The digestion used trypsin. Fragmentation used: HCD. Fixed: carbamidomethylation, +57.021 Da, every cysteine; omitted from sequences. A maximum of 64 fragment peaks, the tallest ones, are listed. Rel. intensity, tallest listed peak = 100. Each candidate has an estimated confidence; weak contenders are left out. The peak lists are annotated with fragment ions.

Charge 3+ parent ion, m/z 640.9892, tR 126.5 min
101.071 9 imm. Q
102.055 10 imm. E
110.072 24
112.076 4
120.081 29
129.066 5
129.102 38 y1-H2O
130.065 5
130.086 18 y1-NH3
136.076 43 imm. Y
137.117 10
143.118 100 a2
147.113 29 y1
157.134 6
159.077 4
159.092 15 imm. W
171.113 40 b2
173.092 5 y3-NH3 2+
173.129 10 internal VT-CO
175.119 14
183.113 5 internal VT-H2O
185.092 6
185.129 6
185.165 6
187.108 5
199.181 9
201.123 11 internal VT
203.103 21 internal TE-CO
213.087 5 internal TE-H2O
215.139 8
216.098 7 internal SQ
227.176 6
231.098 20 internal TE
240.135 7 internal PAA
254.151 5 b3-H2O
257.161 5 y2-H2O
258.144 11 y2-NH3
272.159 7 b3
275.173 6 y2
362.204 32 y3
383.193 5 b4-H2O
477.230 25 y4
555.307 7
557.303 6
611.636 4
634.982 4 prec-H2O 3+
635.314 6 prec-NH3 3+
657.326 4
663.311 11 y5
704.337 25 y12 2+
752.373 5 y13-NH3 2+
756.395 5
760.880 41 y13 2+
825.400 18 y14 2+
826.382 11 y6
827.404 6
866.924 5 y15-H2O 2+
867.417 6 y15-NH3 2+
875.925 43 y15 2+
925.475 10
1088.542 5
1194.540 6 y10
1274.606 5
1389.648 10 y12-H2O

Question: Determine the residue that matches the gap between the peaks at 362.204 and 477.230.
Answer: Between the peaks lies a gap of 115.026, matching asparagine (N) with deamidation, for which the residue mass is 115.027.

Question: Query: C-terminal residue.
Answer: K = lysine.

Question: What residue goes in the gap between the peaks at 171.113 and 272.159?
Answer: Measured gap 101.046 versus residue mass 101.048: a match to threonine (T).

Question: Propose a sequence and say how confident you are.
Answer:
  AVTELGRPAAEYWN[Deamidated]SQK - very high

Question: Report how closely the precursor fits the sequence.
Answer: Using the theoretical m/z of 640.9865, one obtains an error of +4.2 ppm.

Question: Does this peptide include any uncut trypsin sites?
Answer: No missed sites.

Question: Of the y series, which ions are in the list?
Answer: y1, y2, y3, y4, y5, y6, y10, y12, y13, y14 and y15.

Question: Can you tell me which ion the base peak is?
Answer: At m/z 143.118: a2, corresponding to the first 2 residues (AV), charge 1+, minus CO.